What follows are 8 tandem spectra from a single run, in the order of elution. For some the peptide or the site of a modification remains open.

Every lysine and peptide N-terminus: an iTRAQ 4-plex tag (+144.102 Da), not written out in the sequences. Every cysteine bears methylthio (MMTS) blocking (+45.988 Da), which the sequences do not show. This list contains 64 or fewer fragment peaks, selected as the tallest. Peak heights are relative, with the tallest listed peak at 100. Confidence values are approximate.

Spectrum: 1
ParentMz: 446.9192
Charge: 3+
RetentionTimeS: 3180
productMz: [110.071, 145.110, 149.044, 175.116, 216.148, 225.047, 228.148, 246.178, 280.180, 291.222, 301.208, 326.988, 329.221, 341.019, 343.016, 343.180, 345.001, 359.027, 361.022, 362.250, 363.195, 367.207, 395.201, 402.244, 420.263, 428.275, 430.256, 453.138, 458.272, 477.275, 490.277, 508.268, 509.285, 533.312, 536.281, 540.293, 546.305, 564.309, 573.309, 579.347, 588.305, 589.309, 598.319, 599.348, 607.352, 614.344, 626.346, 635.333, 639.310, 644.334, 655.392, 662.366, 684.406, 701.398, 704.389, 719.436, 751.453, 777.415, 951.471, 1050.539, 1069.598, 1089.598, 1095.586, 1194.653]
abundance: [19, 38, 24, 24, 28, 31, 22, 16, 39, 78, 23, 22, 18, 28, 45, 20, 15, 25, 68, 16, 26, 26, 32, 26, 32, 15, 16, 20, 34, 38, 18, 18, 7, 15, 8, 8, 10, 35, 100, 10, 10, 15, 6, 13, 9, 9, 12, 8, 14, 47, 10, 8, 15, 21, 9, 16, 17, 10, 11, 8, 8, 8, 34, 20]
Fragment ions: -
First choice: no confident match

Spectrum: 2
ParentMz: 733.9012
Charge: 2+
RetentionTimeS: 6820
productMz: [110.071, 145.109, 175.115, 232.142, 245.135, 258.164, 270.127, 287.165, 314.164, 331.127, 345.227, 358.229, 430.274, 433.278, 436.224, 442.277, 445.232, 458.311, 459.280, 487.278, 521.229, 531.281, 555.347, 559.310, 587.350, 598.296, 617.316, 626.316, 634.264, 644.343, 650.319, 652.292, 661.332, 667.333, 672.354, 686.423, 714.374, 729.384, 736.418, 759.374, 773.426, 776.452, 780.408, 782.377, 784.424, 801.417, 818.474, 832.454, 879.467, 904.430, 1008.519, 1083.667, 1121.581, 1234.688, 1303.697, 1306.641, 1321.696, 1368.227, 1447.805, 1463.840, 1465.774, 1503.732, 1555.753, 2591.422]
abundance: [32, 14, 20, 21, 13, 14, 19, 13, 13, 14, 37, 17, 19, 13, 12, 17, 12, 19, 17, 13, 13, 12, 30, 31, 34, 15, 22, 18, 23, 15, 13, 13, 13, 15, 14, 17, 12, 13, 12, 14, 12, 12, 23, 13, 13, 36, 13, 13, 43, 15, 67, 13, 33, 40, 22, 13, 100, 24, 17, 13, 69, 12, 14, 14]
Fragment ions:
- 345.23: y3
- 644.34: y7
- 232.14: b1
- 1008.52: b8
- 314.16: y7-NH3(2+)
- 145.11: cleaved tag
First choice: SATKM(+15.99)AGGNGLR
Confidence: uncertain
Other contenders: none close

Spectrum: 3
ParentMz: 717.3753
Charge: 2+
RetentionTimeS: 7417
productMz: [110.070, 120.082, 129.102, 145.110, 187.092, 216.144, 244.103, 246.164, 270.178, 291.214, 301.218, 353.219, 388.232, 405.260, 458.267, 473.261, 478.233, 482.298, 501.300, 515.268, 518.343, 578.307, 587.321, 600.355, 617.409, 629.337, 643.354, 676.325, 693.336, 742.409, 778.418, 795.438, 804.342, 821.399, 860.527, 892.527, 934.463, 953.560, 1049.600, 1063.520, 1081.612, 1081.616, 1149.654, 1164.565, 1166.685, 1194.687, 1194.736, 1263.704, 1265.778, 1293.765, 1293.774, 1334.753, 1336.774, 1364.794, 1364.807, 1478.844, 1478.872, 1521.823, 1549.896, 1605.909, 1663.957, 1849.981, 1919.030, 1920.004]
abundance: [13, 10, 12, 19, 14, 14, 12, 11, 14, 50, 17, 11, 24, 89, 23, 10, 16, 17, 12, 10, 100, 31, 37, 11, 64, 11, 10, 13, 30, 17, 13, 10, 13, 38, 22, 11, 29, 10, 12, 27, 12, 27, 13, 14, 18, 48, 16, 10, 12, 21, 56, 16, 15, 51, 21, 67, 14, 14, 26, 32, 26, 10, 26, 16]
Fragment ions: -
First choice: none found

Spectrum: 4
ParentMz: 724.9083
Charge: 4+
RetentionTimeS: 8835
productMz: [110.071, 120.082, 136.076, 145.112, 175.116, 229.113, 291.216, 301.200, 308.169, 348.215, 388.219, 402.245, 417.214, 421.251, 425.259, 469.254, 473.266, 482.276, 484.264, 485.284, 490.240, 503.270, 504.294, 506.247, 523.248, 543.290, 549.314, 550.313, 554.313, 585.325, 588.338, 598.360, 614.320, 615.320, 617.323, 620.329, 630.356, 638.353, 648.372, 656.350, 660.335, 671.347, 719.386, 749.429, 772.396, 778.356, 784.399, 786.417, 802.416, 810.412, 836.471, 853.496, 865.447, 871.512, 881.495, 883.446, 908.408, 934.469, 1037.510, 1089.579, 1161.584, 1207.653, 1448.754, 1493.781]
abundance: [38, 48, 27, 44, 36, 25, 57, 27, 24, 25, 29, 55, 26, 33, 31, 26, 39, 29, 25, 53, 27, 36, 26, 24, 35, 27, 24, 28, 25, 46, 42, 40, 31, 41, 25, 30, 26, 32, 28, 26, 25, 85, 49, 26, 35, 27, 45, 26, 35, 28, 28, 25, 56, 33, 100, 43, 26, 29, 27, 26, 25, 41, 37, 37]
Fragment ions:
- 175.12: y1
- 402.25: y3
- 614.32: y5
- 671.35: y6
- 881.50: y8
- 802.42: y22(3+)
- 308.17: b1
- 421.25: b2
- 549.31: b4
- 810.41: b7
- 120.08: imm F
- 136.08: imm Y
First choice: YIAGFGGAYLLKGDSITPIGPDNLR
Confidence: probable
Other contenders: none close

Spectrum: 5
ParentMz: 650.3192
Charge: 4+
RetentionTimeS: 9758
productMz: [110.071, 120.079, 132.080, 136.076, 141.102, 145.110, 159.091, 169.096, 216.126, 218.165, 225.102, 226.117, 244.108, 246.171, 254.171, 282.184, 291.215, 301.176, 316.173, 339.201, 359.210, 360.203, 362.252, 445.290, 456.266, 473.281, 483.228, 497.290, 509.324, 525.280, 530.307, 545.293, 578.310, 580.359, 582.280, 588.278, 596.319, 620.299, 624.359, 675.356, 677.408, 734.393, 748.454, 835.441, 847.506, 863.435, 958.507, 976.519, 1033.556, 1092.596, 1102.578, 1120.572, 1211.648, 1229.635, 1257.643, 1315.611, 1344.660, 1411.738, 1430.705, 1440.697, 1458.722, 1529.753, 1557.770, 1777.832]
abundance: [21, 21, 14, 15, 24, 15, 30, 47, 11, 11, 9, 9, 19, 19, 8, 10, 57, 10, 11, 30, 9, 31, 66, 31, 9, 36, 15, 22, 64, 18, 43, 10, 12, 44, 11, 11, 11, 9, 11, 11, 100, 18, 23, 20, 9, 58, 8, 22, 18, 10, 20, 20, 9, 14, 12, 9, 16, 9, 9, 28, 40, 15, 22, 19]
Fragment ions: -
First choice: not identified

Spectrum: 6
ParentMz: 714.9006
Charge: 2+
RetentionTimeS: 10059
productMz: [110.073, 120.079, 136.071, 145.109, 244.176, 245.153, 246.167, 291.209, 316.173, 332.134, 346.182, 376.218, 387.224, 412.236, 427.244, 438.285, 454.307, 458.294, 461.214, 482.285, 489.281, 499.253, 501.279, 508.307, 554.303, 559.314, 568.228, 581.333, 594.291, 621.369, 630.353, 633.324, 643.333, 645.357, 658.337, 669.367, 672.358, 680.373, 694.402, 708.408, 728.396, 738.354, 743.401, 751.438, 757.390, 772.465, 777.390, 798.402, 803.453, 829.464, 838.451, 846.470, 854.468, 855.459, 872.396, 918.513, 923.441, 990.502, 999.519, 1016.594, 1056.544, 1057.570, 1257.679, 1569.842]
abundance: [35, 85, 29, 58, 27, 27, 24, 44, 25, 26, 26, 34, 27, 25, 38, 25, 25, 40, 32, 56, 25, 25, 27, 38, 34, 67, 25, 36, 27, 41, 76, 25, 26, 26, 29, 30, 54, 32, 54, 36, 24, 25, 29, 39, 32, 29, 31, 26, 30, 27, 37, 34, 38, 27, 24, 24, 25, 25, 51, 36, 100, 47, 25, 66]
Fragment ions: -
First choice: no reliable match

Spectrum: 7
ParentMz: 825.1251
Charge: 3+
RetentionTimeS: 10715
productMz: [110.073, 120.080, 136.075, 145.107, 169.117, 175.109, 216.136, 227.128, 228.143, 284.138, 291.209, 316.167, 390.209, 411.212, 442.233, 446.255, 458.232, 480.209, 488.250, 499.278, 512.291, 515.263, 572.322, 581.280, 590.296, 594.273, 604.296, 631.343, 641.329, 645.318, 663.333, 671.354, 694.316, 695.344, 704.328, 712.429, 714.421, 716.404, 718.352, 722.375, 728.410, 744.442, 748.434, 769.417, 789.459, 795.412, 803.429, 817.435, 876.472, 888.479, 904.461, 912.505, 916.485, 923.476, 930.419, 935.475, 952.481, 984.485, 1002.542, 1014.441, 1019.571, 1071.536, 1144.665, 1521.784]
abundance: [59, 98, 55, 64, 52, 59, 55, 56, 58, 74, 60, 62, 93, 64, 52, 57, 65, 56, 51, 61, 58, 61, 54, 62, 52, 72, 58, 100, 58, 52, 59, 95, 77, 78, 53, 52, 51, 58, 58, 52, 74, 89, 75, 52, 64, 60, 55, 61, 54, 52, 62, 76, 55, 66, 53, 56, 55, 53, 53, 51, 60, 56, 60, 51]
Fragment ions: -
First choice: unassigned

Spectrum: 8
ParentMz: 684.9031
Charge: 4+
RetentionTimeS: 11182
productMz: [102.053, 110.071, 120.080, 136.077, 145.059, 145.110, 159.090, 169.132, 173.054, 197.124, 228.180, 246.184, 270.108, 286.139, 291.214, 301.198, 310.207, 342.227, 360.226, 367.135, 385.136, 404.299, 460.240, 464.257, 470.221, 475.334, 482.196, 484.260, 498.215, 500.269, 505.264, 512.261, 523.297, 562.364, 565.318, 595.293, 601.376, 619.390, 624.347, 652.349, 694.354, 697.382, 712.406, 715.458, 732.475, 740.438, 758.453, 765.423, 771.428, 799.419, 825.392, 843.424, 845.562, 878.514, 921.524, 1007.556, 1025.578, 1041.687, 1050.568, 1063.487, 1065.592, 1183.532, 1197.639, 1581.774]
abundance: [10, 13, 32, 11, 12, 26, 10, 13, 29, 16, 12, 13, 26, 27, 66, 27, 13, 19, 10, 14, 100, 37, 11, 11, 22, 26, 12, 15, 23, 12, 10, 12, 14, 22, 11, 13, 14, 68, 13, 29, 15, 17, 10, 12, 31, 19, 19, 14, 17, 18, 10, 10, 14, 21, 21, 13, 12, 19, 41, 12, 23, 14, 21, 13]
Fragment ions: -
First choice: unidentified

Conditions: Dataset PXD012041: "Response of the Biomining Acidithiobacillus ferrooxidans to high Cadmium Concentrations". Organism of origin: Acidithiobacillus ferrooxidans ATCC 53993. The sample: strain: ATCC 53993; material: cells; itraq mix: control (114), adapted to 100 mM CdSO4 (115), 60 min shock in 75 mM CdSO4 (116). Digestion enzyme: trypsin. Acquisition was done on TripleTOF 5600.